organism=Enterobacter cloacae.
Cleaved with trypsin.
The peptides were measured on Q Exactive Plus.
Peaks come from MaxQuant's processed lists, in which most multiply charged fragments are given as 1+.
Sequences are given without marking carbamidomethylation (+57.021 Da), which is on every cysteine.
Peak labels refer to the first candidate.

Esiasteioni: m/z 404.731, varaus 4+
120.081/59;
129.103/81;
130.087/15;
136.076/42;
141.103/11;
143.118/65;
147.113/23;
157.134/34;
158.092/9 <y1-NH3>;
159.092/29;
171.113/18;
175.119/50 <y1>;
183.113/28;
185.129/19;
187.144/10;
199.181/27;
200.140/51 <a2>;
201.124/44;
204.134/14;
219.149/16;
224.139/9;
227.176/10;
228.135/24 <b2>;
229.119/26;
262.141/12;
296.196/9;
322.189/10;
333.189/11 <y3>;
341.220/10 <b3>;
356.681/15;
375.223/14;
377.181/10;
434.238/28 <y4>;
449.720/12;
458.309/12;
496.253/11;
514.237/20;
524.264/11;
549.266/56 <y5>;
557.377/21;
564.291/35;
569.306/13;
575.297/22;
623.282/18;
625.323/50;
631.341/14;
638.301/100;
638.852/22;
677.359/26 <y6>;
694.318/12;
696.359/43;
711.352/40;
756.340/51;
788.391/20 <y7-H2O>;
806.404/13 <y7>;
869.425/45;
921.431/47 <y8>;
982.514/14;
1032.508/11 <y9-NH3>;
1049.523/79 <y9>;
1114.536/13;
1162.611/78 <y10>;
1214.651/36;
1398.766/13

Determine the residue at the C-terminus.
Arginine, symbol R.

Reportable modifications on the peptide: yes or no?
No, none to report.

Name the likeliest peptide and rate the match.
INLILKDEKDTSAR, firm, 99%

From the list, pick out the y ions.
y1, y3, y4, y5, y6, y7, y8, y9 and y10.

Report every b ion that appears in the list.
b2 and b3.

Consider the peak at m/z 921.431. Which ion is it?
The peak at m/z 921.431 comes from y8, that is, the last 8 residues (DEKDTSAR), charge 1+.